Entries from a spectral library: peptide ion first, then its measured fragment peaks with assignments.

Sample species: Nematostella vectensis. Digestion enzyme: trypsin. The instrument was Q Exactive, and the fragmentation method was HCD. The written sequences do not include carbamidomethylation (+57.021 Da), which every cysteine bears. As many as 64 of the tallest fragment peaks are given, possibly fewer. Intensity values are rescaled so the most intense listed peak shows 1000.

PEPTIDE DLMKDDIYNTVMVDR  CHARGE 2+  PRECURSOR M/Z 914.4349
<peaks>
[1472.714,270]
[1468.726,130]
[1368.622,116]
[1340.615,505] y11
[1315.590,1000]
[1277.604,114]
[1225.588,118] y10
[1171.015,117]
[1121.494,417]
[1111.549,99]
[1105.502,104]
[1081.484,121]
[1032.503,101]
[1014.537,129]
[997.476,355] y8
[906.445,343]
[905.463,534]
[892.982,405]
[892.463,337]
[871.436,101]
[856.892,224]
[834.413,244] y7
[800.409,744]
[794.379,257]
[794.049,263]
[787.382,574]
[736.862,126]
[735.359,104] y12²⁺+i
[734.859,104] y12²⁺
[658.296,285]
[609.774,223]
[603.280,224] b5
[512.283,107]
[442.277,299]
[399.197,458]
[393.190,249]
[374.242,284]
[360.229,267]
[327.239,111]
[288.165,105]
[286.121,100]
[271.141,588]
[261.160,287]
[243.146,98]
[242.150,571]
[235.119,119]
[229.118,389] b2
[228.134,117]
[226.119,119]
[216.098,127]
[215.139,111]
[213.159,355]
[201.123,472] a2
[185.166,197]
[175.119,627] y1
[169.133,109]
[159.092,352]
[158.056,490]
[147.113,134]
[140.047,106]
[136.076,295] imm Y
[130.066,103]
[129.102,915]
[127.086,107]
</peaks>
Estimated confidence: 99%

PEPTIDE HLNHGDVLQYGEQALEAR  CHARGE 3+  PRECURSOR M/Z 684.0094
<peaks>
[1177.549,92]
[1164.559,113] y10
[1147.537,64] y10-NH3
[1064.452,58]
[1061.055,91]
[1036.504,286] y9
[1014.512,90] b9
[1001.580,248]
[1000.577,152]
[886.456,193] b8
[873.438,383] y8
[872.501,177]
[855.443,63] y8-H2O
[816.417,77] y7
[812.434,160]
[786.440,114]
[785.432,71]
[774.378,67]
[773.360,201] b7
[772.913,57]
[744.405,255]
[687.381,129] y6
[686.875,64]
[677.673,97]
[674.296,93] b6
[672.327,56]
[639.362,64]
[631.323,1000]
[559.320,137] y5
[526.277,259]
[507.759,201] b9²⁺
[488.284,104] y4
[486.293,80]
[443.732,111] b8²⁺
[429.731,58]
[387.188,309] b7²⁺
[379.208,220]
[375.200,62] y3
[373.190,152]
[347.124,397]
[337.654,348] b6²⁺
[331.143,66]
[316.165,103]
[296.196,88]
[251.150,60] b2
[249.123,141]
[246.156,146] y2
[232.140,127]
[232.075,110]
[226.118,56]
[215.139,102]
[213.159,79]
[212.103,56]
[204.079,100]
[203.085,58]
[197.129,109]
[187.144,100]
[185.165,61]
[175.119,155] y1
[175.090,106]
[169.133,56]
[159.076,103]
[157.134,64]
[147.113,108]
</peaks>
Estimated confidence: 99%